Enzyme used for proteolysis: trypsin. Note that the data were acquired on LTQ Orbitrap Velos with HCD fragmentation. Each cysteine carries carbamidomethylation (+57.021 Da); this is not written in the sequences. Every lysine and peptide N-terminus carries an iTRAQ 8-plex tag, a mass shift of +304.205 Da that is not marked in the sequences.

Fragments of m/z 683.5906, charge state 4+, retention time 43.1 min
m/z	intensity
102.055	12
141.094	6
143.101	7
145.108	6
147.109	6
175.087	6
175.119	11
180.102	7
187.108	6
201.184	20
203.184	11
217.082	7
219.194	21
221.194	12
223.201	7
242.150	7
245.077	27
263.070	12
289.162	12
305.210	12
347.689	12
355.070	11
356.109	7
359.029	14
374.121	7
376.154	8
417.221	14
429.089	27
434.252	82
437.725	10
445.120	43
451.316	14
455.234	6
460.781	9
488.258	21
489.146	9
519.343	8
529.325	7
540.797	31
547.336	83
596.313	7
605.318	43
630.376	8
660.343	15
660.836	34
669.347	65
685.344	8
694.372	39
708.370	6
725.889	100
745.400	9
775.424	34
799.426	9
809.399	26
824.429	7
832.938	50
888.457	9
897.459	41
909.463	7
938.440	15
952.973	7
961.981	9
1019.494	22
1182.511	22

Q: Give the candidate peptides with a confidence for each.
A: ELM(+15.99)DEEDVLQECKAQNR (0.99)

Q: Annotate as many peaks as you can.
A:
| m/z | ion |
|---|---|
| 102.055 | immonium E |
| 175.119 | y1+ |
| 217.082 | internal-DE-CO |
| 242.150 | internal-LQ |
| 245.077 | internal-DE |
| 263.070 | internal-M(+15.99)D |
| 289.162 | y2+ |
| 305.210 | whole tag |
| 356.109 | internal-DEE-H2O |
| 374.121 | internal-DEE |
| 376.154 | internal-LM(+15.99)D |
| 417.221 | y3+ |
| 434.252 | b1+ |
| 460.781 | y5++ |
| 488.258 | y4+ |
| 489.146 | internal-DEED |
| 519.343 | a2+ |
| 529.325 | b2-H2O+ |
| 540.797 | y6++ |
| 547.336 | b2+ |
| 596.313 | y7-H2O++ |
| 605.318 | y7++ |
| 630.376 | b3-CH4SO+ |
| 660.343 | y8-H2O++ |
| 660.836 | y8-NH3++ |
| 669.347 | y8++ |
| 694.372 | b3+ |
| 725.889 | y9++ |
| 745.400 | b4-CH4SO+ |
| 775.424 | y10++ |
| 809.399 | b4+ |
| 824.429 | y11-NH3++ |
| 832.938 | y11++ |
| 888.457 | y12-H2O++ |
| 897.459 | y12++ |
| 938.440 | b5+ |
| 952.973 | y13-H2O++ |
| 961.981 | y13++ |
| 1019.494 | y14++ |
| 1182.511 | b7+ |

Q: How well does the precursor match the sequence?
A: With a calculated m/z of 683.5926, the error comes to -3.0 ppm.

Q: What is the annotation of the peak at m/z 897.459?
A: Identity of m/z 897.459: y12++ - the last 12 residues (EDVLQECKAQNR), charge 2+.